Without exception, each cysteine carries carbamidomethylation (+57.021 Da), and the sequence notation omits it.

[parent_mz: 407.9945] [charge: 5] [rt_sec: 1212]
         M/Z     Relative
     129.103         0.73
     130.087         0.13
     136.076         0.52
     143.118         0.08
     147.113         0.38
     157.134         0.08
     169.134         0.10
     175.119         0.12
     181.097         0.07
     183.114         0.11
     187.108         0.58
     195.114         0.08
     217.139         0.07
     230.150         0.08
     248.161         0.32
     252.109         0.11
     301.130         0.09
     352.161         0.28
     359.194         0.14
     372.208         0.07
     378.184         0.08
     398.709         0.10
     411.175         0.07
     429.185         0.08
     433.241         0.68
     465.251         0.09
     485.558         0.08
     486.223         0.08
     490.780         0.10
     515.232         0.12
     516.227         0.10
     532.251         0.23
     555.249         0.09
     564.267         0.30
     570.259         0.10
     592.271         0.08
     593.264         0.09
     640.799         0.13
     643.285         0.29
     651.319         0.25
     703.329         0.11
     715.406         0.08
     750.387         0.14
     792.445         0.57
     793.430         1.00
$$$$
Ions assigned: y1 147.113; y2 248.161; y4 433.241; y6 651.319; y11 2+ 592.271; y12 2+ 640.799; y15 3+ 570.259; b4 465.251; y1-H2O 129.103; y1-NH3 130.087; y2-H2O 230.150; y3-NH3 359.194; y9-H2O 2+ 486.223; y10-NH3 2+ 555.249; DVH internal 352.161; imm. Y 136.076
Proposed sequence: LDVHYQPGHNHSSMGQTK, good, 90%
PTMs: none
Formula: C86H130N28O28S
Calculated mass: 2034.9330 Da
Error: +1.5 ppm
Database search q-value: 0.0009
Order not fixed by the main ion series: L1-V3, Y5-Q6, G8-S12, S13-M14, G15-Q16

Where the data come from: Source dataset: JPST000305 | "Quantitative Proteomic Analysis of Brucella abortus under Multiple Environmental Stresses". Sampled organism(s): Brucella abortus. Experimental condition: strain: 104-M; material: cells. Protein digestion was performed with trypsin. The mass spectrometer used for acquisition was Q Exactive.